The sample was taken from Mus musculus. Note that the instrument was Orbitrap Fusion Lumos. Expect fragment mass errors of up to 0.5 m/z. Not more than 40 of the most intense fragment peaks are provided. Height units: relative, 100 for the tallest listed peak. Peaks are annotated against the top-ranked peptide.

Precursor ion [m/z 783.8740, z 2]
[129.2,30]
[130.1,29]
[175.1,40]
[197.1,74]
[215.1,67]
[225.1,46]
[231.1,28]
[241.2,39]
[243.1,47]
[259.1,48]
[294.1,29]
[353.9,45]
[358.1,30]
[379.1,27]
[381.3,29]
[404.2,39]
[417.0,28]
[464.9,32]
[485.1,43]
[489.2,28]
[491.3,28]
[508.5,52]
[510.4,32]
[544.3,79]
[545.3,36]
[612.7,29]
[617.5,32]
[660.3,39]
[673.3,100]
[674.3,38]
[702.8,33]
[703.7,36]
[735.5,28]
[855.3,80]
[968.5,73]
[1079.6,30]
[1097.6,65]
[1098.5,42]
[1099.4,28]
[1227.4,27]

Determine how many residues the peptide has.
13 residues in total.

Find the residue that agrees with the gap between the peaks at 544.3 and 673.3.
The observed gap, 129.0, agrees with the residue mass of glutamate (E), 129.0.

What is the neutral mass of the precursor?
1565.733 Da, from (m/z − 1.00728) × 2.

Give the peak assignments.
- y1, 175.1
- y5, 544.3
- y6, 673.3
- b2, 243.1
- y8-H3PO4, 855.3
- y9-H3PO4, 968.5
- y10-H3PO4, 1097.6
- b2-H2O, 225.1
- a2, 215.1
- y5 iso1, 545.3
- y6 iso1, 674.3
- y10-H3PO4 iso1, 1098.5

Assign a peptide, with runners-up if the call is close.
* ELEELS(+79.97)LEAQGIR (0.99)